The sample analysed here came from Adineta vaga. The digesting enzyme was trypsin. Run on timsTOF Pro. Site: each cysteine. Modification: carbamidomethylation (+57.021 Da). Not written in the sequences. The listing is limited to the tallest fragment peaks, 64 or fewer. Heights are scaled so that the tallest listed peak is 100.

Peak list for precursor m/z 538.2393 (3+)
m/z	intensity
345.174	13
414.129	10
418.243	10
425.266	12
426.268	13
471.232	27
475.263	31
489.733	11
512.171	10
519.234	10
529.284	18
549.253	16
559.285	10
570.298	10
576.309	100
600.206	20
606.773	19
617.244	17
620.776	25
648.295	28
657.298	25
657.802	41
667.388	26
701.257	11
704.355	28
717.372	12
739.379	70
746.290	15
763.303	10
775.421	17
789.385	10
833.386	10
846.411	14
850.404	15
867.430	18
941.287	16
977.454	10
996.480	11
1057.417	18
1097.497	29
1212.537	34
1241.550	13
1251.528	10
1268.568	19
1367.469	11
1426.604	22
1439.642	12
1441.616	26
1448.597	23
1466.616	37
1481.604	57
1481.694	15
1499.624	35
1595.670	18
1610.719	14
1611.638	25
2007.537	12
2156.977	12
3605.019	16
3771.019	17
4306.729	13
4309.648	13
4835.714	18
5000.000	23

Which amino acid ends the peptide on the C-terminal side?
Lysine, K.

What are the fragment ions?
- y4+, 475.263
- y5+, 576.309
- y6+, 739.379
- y7+, 867.430
- y8+, 996.480
- y10++, 620.776
- y11+, 1426.604
- b4+, 617.244
- b5+, 746.290
- b11+, 1466.616
- y5-NH3+, 559.285
- y7-NH3+, 850.404
- y8-H2O++, 489.733
- b11-H2O+, 1448.597
- a2+, 345.174

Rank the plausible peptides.
1) WWEDEQYTDGRK 98%